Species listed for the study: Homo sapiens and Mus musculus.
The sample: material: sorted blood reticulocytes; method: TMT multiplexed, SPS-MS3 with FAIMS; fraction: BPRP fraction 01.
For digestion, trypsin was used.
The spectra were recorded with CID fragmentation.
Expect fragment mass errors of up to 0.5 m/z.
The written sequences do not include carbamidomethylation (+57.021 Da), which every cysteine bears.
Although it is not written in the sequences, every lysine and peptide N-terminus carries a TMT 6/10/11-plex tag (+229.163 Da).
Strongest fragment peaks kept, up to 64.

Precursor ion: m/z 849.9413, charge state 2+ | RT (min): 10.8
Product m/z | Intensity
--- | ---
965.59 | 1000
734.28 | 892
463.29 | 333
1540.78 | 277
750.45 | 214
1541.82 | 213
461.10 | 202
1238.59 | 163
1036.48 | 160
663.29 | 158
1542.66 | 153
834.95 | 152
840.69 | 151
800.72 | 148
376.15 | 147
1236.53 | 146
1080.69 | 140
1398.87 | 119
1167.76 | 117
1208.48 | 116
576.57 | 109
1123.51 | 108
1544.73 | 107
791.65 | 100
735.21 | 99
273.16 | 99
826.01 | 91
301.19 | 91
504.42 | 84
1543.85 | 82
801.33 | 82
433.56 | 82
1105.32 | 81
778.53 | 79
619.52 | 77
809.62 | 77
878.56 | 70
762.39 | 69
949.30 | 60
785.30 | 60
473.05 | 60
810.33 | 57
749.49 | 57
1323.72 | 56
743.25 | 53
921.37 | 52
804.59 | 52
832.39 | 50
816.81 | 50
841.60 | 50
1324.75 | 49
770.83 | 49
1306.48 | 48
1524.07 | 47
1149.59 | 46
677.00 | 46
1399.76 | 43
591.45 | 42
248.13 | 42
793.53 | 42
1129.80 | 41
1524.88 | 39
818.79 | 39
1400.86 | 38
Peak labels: 273.16 [a1] | 301.19 [b1] | 376.15 [y1] | 461.10 [b2] | 463.29 [y2] | 504.42 [a3] | 576.57 [y3] | 591.45 [a4] | 663.29 [y4] | 734.28 [b5] | 735.21 [b5 isotope] | 750.45 [y5] | 840.69 [precursor-18(2+)] | 878.56 [y6] | 921.37 [a7] | 949.30 [b7] | 965.59 [y7] | 1036.48 [b8] | 1080.69 [y8] | 1105.32 [b9-18] | 1123.51 [b9] | 1149.59 [y9-18] | 1167.76 [y9] | 1208.48 [a10] | 1236.53 [b10] | 1238.59 [y10] | 1306.48 [b11-17] | 1323.72 [b11] | 1324.75 [b11 isotope] | 1398.87 [y11] | 1399.76 [y11 isotope]
Peptide matches: {"ACASDSQSSISK": 0.99}
Modifications: only the fixed ones | Calculated mass: 1697.8660 Da | Precursor mass error: +1.2 ppm | Intensity explained: 66% | Cleavages seen: 11 of 11 | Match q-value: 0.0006 | Source protein: Phosphatidylinositol-3,5-bisphosphate 3-phosphatase MTMR3 (Mtmr3, Q8K296) | Observed mass: 1697.868 Da